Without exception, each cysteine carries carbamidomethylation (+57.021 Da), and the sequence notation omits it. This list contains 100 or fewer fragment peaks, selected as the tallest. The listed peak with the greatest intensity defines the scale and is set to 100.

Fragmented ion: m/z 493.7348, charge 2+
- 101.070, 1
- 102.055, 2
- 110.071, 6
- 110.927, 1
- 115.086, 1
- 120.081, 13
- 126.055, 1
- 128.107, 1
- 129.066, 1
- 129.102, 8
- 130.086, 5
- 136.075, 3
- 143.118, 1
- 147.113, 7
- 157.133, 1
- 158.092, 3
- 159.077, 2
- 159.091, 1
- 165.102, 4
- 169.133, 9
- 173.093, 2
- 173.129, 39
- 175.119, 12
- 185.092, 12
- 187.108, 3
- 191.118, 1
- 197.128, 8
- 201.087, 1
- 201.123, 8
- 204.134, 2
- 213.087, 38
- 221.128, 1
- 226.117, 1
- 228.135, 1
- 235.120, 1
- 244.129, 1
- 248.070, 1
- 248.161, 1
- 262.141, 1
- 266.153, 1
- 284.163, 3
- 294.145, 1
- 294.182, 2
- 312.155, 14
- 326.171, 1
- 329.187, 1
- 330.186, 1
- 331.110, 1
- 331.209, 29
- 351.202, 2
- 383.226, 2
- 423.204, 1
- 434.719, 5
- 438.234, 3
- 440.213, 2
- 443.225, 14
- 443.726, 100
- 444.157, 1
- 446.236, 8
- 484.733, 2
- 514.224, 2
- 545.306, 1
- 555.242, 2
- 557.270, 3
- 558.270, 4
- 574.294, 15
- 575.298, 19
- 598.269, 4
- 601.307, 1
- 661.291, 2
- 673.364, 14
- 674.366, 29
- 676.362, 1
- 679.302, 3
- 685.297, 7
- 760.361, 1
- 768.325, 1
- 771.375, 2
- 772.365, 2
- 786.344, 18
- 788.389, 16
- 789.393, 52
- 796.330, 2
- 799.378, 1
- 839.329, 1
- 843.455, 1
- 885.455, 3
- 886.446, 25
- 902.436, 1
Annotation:
| m/z | ion |
|---|---|
| 147.113 | y1 |
| 294.182 | y2 |
| 351.202 | y3 |
| 438.234 | y4 |
| 598.269 | y5 |
| 685.297 | y6 |
| 786.344 | y7 |
| 201.123 | b2 |
| 129.102 | y1-H2O |
| 130.086 | y1-NH3 |
| 284.163 | b3-H2O |
| 173.129 | a2 |
| 484.733 | parent-H2O++ |
| 120.081 | F immonium |
Rank 1: SLTSCSGFK
Match probability: 0.98
Also possible: none found
Mods: only the fixed ones | Calculated mass: 985.4539 Da | Mass error: +1.2 ppm | Bond coverage: 7 of 8 | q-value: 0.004 | Protein match: Lithostathine-1-beta (REG1B, P48304) | Position in protein: 139-147 | Protein's organism: Homo sapiens | Cleavage: one end was not made by the enzyme | Order taken from the database: S1-L2

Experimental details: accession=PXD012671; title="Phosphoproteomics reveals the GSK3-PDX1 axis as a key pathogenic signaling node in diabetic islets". Organisms in this study: Homo sapiens and Mus musculus. Conditions of this sample: material: pancreatic islets. Digested with trypsin. Mass spectrometer: Q Exactive. Fragmentation method: HCD.